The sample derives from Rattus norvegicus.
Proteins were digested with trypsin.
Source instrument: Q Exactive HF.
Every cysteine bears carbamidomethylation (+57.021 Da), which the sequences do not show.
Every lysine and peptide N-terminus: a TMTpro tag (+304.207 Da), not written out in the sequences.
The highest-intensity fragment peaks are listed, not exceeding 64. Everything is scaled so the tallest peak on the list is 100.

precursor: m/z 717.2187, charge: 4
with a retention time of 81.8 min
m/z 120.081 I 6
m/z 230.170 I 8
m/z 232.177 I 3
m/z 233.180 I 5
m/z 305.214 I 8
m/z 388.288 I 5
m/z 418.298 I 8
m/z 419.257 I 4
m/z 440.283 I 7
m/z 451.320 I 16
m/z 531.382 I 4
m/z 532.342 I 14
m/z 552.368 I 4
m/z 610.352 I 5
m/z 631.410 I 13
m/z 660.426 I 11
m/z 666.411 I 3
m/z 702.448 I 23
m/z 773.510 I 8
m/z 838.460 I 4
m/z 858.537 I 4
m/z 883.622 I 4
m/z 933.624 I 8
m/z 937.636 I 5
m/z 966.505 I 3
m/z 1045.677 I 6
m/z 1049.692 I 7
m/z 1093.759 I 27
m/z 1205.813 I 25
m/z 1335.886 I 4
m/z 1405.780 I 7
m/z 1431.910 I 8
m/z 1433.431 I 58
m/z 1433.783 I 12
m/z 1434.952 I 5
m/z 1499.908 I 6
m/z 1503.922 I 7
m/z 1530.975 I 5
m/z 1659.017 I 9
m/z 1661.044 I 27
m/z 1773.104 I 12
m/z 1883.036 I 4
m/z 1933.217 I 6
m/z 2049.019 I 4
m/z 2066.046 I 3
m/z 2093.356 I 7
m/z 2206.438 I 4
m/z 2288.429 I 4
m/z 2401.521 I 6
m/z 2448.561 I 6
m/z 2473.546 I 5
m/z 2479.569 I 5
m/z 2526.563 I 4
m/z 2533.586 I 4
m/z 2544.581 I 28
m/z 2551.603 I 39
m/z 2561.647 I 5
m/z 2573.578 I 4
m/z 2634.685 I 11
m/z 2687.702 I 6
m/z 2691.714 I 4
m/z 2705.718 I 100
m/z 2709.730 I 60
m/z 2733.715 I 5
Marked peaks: 451.320 [y1+ +K]; 883.622 [y2+ +K]; 1093.759 [y4+ +PL]; 1335.886 [y6+ +EL]; 1434.952 [y7+ +V]; 1661.044 [y9+ +PE]; 2093.356 [y10+ +K]; 2206.438 [y11+ +I]; 552.368 [y11++++]; 2448.561 [y13+ +LE]; 418.298 [b1+ +L]; 531.382 [b2+ +L]; 660.426 [b3+ +E]; 773.510 [b4+ +I]; 1205.813 [b5+ +K]; 1431.910 [b7+ +PE]; 1530.975 [b8+ +V]; 1773.104 [b10+ +EL]; 1433.431 [prec++]; 305.214 [cleaved tag]
Rank 1: LLEIKPEVELPLKK
P(correct): 0.99
Mods: only the fixed ones; Formula: C110[13C]28H237N21[15N]8O33; Monoisotopic mass: 2864.8461 Da; Mass error: -0.1 ppm; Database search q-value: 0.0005; Order not shown by the fragments: P6-E7, E9-L10, P11-L12